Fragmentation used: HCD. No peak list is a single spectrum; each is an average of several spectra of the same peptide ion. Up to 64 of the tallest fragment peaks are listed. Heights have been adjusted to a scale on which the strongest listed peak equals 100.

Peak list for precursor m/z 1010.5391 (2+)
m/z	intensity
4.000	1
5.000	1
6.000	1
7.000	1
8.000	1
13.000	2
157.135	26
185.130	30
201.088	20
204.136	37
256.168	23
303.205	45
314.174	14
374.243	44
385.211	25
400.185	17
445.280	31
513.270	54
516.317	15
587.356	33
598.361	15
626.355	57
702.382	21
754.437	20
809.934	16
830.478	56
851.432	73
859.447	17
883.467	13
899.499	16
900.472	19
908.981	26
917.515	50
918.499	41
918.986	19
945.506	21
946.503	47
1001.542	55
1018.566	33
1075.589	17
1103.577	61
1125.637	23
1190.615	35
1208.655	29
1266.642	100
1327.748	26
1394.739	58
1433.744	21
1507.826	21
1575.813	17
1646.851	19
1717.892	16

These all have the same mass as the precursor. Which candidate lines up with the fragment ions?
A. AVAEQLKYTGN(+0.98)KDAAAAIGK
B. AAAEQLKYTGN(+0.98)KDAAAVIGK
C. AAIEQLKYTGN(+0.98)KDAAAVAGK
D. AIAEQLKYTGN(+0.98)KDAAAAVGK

AIAEQLKYTGN(+0.98)KDAAAAVGK, listed as D. How many b and y ions match? 2 for A, 2 for B, 25 for C and 28 for D.

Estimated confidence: 0.99
Peak annotations: 204.14 y2 | 303.21 y3 | 374.24 y4 | 445.28 y5 | 516.32 y6 | 587.36 y7 | 702.38 y8 | 830.48 y9 | 945.51 y10 | 1103.58 y12 | 1266.64 y13 | 1394.74 y14 | 1507.83 y15 | 185.13 b2 | 256.17 b3 | 385.21 b4 | 513.27 b5 | 626.36 b6 | 917.52 b8 | 1018.57 b9 | 1075.59 b10 | 1190.62 b11 | 1433.74 b13 | 1575.81 b15 | 1646.85 b16 | 1717.89 b17 | 859.45 b17 2+ | 908.98 b18 2+ | 809.93 y16-NH3 2+ | 899.50 b8-H2O | 157.14 a2 | 598.36 a6 | 1001.54 precursor-H2O 2+ | 201.09 AE internal | 314.17 IAE internal